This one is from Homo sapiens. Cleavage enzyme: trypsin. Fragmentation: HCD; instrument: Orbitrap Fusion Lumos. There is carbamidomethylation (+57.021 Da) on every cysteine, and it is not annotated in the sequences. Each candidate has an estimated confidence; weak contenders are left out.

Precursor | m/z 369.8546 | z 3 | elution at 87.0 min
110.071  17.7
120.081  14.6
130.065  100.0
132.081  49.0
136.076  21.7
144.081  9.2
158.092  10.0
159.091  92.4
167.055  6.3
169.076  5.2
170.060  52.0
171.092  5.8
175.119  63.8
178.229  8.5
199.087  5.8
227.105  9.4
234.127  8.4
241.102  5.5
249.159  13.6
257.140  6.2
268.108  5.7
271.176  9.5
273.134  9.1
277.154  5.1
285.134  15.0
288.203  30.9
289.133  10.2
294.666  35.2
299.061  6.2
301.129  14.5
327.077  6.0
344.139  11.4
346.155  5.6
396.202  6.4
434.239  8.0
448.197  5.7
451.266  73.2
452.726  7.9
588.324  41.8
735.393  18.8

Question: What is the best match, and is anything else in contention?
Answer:
* WWFHYLR - 99%

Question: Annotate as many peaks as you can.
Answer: H immonium at 110.071, F immonium at 120.081, Y immonium at 136.076, y1-NH3 at 158.092, W immonium at 159.091, y1 at 175.119, int YL-CO at 249.159, int FH-CO at 257.140, y2-NH3 at 271.176, int HY-CO at 273.134, int YL at 277.154, int FH at 285.134, y2 at 288.203, y4^2 at 294.666, int HY at 301.129, y3-NH3 at 434.239, int FHY at 448.197, y3 at 451.266, y6-NH3^2 at 452.726, y4 at 588.324, y5 at 735.393